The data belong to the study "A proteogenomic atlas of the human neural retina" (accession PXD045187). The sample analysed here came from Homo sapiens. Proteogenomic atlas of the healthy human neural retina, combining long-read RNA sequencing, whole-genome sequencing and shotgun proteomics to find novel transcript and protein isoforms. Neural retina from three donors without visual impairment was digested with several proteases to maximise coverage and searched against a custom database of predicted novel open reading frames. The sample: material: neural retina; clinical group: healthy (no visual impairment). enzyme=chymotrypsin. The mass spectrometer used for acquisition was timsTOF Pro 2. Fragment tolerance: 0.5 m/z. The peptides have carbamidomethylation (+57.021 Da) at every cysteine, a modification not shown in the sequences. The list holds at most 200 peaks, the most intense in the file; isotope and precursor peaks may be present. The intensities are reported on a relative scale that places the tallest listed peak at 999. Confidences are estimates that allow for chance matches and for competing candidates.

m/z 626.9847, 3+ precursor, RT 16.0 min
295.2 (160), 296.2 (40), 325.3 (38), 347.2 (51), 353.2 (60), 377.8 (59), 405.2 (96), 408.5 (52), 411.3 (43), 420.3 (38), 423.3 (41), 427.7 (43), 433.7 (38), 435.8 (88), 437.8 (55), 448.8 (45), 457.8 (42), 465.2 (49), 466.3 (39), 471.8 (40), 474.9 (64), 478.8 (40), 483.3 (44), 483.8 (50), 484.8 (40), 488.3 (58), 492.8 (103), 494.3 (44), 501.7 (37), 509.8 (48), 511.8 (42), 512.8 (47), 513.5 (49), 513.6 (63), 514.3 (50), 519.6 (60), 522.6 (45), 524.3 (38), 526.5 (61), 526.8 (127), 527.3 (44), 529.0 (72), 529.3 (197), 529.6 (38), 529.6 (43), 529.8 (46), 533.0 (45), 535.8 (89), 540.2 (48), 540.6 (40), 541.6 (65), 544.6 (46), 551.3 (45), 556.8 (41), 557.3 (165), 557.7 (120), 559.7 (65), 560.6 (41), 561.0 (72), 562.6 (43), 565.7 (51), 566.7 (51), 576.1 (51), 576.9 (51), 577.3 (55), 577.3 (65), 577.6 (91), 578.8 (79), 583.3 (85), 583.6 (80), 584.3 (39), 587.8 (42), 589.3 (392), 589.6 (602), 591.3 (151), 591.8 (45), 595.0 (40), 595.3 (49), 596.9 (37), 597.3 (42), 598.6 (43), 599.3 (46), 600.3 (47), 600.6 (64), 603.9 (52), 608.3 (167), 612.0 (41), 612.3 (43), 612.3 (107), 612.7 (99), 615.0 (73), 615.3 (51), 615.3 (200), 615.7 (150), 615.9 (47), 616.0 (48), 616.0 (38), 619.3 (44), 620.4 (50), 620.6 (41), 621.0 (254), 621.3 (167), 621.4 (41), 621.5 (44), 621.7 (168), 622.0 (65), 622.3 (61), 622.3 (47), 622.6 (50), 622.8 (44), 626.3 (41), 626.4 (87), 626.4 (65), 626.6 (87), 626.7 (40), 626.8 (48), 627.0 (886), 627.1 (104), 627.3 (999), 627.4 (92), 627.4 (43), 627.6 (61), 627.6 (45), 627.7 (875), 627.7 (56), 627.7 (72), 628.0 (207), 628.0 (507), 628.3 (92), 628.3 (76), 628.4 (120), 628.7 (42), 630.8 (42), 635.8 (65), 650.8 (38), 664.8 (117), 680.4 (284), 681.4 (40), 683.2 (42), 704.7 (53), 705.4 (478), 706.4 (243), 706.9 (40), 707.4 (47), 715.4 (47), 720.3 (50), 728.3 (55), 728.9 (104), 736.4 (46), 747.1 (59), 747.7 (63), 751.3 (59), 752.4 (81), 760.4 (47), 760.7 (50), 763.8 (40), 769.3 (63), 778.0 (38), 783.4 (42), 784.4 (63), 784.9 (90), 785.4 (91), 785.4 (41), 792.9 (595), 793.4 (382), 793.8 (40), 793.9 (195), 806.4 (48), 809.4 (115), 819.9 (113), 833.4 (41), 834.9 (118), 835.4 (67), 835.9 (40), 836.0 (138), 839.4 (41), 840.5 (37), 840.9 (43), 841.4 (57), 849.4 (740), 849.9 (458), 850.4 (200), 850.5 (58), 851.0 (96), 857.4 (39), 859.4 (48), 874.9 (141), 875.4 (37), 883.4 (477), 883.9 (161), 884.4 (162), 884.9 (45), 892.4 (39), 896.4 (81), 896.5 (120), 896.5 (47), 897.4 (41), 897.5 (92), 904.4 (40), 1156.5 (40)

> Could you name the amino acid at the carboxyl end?
Tyrosine, written Y.

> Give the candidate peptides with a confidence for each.
1. IPVKQADSGSSEEKQLY, probability 99%

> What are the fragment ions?
  295.2 y2
  405.2 y3-H2O or y6 2+
  423.3 y3
  535.8 b11 2+
  551.3 y4
  589.6 y16 3+
  600.6 b12 2+
  621.0 precursor-H2O 3+
  622.0 y11 2+
  664.8 b13 2+
  680.4 y5
  681.4 y5 M+1
  728.9 b14 2+
  752.4 b7
  785.4 y14 2+
  792.9 b15 2+
  809.4 y6
  834.9 y15 2+
  839.4 b8
  849.4 b16 2+
  883.4 y16 2+
  896.4 y7 or b9